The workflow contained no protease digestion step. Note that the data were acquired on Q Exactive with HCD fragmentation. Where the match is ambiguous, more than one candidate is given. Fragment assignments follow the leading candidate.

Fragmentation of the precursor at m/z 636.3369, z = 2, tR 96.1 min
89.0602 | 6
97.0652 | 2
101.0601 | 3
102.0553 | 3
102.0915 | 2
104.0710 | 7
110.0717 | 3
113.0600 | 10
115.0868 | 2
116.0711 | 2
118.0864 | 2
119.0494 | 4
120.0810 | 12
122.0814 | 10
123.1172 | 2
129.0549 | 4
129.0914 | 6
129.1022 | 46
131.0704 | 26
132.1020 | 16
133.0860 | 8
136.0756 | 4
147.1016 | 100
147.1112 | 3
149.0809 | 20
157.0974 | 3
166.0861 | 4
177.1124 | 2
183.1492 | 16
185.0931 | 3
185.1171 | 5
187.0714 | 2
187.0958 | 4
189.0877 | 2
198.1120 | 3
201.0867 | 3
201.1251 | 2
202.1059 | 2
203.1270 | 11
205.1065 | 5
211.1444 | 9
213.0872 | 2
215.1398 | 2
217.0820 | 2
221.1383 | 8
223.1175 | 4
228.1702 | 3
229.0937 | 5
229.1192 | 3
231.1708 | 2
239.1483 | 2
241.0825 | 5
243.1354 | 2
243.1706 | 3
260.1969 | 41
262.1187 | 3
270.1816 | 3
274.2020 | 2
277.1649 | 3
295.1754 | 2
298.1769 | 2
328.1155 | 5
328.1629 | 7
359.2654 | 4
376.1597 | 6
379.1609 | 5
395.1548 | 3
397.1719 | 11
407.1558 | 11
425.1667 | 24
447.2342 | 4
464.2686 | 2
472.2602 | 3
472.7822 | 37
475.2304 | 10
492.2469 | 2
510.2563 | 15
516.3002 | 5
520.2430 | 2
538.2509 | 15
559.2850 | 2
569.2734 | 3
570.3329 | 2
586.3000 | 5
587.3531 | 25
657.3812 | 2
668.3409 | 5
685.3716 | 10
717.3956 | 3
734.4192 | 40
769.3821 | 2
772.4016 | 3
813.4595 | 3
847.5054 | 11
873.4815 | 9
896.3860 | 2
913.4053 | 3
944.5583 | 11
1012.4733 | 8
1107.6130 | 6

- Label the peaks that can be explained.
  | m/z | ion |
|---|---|
| 132.1020 | y1 +L |
| 260.1969 | y2 +K |
| 359.2654 | y3 +V |
| 587.3531 | y5 +NN |
| 734.4192 | y6 +F |
| 847.5054 | y7 +L |
| 944.5583 | y8 +P |
| 472.7822 | y8^2+ |
| 516.3002 | y9^2+ +S |
| 241.0825 | b2 +(-17.03)-QE |
| 328.1155 | b3 +S |
| 425.1667 | b4 +P |
| 538.2509 | b5 +L |
| 913.4053 | b8 +FNN |
| 1012.4733 | b9 +V |
| 243.1706 | y2-NH3 |
| 717.3956 | y6-NH3 |
| 464.2686 | y8-NH3^2+ |
| 407.1558 | b4-H2O |
| 520.2430 | b5-H2O |
| 896.3860 | b8-NH3 |
| 213.0872 | a2 |
| 397.1719 | a4 |
| 510.2563 | a5 |
| 298.1769 | internal-SPL |
| 328.1629 | internal-NNV |
| 376.1597 | internal-FNN |
| 475.2304 | internal-FNNV |
| 586.3000 | internal-PLFNN |
| 685.3716 | internal-PLFNNV |
| 102.0553 | immonium E |
| 120.0810 | immonium F |

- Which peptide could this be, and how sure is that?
  (-17.03)-QESPLFNNVKL
Assignment confidence: 99%

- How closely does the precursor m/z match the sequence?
  Since the calculated m/z is 636.3352, the error works out to +2.7 ppm.

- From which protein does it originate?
  Vacuolar protein-sorting-associated protein 25 (VPS25, Q9BRG1), residues 55 to 65.

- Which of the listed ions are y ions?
  y1, y2, y3, y5, y6, y7, y8 and y9.

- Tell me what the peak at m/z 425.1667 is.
  The peak at m/z 425.1667 is assigned to b4, which represents the first 4 residues (QESP), charge 1+.